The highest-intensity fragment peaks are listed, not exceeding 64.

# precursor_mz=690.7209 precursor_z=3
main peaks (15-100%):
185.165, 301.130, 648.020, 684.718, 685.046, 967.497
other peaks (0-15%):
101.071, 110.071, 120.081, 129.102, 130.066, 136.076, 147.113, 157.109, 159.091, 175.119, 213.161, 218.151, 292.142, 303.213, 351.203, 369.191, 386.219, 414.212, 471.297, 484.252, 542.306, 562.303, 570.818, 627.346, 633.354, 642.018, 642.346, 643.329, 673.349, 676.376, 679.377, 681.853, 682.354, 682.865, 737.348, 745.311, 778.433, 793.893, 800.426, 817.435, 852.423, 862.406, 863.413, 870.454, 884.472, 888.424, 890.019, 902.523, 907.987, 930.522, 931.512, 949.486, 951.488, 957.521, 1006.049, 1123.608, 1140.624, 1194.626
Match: RVGGATFQIPMQIRPDRK - 90%
Calculated monoisotopic mass: 2069.1316 Da | Explained intensity: 34% | Taxon: Cellulophaga lytica | Residues whose order the peaks leave open: G3-T6, F7-Q8, P10-R14, P15-D16
Peak annotations: 101.071 imm(Q); 120.081 b2-NH3++; 129.102 y1-H2O; 147.113 y1; 303.213 y2; 369.191 int. RPD; 542.306 b6; 562.303 y9-NH3++; 570.818 y9++; 682.865 y11-NH3++; 684.718 precursor-H2O+++; 685.046 precursor-NH3+++; 778.433 b14++; 817.435 b8; 884.472 b16++; 902.523 a9; 907.987 y16++; 930.522 b9; 957.521 y17++; 1123.608 y9-NH3; 1140.624 y9
Probably co-isolated: WGGIPNLGQHSSK (2+, m/z 690.86): 301.130 b3; 414.212 b4; 967.497 y9; 1194.626 y12

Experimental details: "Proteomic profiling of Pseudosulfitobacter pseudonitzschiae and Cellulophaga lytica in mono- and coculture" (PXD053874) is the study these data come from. Species listed for the study: Cellulophaga lytica and Pseudosulfitobacter pseudonitzschiae. Conditions of this sample: material: cells from agar colonies; medium: RMAR agar (1.2% agar). Proteolysis was carried out with trypsin. Instrument: Orbitrap Exploris 480, HCD.